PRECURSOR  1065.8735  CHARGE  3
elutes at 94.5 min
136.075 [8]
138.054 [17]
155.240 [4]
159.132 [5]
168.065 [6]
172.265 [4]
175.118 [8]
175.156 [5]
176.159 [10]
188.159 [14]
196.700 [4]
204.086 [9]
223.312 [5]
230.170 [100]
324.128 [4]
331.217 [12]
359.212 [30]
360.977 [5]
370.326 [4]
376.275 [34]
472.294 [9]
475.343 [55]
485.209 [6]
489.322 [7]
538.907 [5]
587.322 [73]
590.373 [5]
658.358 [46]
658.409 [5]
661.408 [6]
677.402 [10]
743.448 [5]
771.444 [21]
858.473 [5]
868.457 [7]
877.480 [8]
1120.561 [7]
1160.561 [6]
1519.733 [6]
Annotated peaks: 230.17 = intact tag, 331.22 = a1+, 359.21 = b1+, 376.28 = y1+, 472.29 = b2+, 475.34 = y2+, 587.32 = b3+, 590.37 = y3+, 658.36 = b4+, 677.40 = y4+, 743.45 = a5+, 771.44 = b5+, 858.47 = b6+, 868.46 = y11++, 877.48 = y6+, 1120.56 = y8+, 1160.56 = y16-H2O++
ID: [TMT6plex]-ELDAISTNEEEK[TMT6plex]EENEAESDVK[TMT6plex]
ID confidence: very high, 99%
Mods: a TMT 6/10/11-plex tag on the N-terminus, a TMT 6/10/11-plex tag on K12 and a TMT 6/10/11-plex tag on K22
Mass error: +2.0 ppm
Share of listed intensity explained: 75%
Bonds covered: 13 of 21
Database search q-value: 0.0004
Source protein: DNA primase small subunit (PRIM1, P49642)
Position in protein: 356-377

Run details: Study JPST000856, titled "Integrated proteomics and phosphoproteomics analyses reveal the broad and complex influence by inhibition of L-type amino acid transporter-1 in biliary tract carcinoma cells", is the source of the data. This sample is of Homo sapiens origin. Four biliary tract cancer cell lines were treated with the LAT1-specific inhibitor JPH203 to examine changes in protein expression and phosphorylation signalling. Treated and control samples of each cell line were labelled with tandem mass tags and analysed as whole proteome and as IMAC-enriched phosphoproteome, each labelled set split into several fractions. Experimental condition: strain: KKU-213; material: biliary tract cancer cells; extract: whole proteome. The sample was digested using trypsin. For these measurements the instrument was Q Exactive.